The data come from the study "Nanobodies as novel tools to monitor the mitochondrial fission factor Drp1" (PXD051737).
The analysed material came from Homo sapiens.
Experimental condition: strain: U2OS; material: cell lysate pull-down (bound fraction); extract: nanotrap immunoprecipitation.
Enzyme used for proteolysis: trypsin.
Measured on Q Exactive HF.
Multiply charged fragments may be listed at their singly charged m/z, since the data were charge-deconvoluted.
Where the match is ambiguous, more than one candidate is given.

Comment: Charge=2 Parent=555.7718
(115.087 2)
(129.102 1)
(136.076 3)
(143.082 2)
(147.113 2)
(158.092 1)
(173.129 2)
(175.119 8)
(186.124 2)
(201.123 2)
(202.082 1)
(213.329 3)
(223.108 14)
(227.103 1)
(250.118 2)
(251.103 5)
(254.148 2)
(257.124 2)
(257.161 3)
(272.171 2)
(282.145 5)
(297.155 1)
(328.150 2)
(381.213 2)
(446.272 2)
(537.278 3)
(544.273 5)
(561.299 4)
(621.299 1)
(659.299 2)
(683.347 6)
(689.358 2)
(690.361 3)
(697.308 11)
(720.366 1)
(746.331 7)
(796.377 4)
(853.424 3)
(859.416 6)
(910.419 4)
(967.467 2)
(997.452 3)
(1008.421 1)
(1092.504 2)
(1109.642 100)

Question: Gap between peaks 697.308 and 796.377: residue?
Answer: The residue matching the gap of 99.069 is valine (V), residue mass 99.068.

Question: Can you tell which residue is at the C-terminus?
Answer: Arginine, written R.

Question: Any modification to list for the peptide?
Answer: Yes, record carbamidomethylation on C5.

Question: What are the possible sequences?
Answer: LSNVC(+57.02)AQYR [99%]

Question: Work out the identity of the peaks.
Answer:
- 175.12: y1
- 537.28: y4
- 697.31: y5
- 796.38: y6
- 910.42: y7
- 997.45: y8
- 201.12: b2
- 158.09: y1-NH3
- 297.16: b3-H2O
- 173.13: a2
- 136.08: imm. Y